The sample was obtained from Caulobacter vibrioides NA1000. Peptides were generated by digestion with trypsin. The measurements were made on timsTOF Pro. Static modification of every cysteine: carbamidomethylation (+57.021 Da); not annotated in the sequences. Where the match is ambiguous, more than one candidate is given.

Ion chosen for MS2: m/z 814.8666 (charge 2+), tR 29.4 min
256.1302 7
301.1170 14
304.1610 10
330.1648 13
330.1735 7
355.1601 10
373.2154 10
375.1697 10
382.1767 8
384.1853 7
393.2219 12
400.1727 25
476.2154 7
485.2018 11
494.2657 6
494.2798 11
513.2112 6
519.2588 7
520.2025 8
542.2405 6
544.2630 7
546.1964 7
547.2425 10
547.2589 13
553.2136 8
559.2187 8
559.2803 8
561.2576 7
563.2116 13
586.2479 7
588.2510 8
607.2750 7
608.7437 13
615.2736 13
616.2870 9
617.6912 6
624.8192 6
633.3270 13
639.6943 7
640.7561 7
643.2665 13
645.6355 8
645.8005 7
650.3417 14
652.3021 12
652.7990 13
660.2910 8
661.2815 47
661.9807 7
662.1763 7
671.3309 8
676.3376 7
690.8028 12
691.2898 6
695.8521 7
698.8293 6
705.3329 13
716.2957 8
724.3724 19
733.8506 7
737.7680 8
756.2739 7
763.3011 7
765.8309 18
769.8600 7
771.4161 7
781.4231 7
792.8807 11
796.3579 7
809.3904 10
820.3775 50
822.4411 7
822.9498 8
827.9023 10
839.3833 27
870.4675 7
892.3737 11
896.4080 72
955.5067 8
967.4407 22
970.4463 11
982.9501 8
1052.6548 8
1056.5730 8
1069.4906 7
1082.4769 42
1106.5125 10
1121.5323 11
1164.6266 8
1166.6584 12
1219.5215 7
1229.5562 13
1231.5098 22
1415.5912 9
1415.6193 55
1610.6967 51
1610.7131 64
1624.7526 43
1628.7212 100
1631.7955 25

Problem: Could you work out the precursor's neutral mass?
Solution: 1627.719 Da, calculated as (m/z − 1.00728) × 2.

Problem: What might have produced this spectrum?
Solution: VNGEFDAGDTETFAR
Confidence: 0.99

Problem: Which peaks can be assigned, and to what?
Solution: 393.2219 [y3 +FAR]; 494.2657 [y4 +T]; 724.3724 [y6 +TE]; 839.3833 [y7 +D]; 896.4080 [y8 +G]; 967.4407 [y9 +A]; 1082.4769 [y10 +D]; 1229.5562 [y11 +F]; 615.2736 [y11^2+]; 1415.6193 [y13 +GE]; 547.2589 [b5]; 382.1767 [b4-H2O]; 716.2957 [b7-NH3]; 519.2588 [a5]; 1628.7212 [p]

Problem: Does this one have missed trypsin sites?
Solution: None were missed.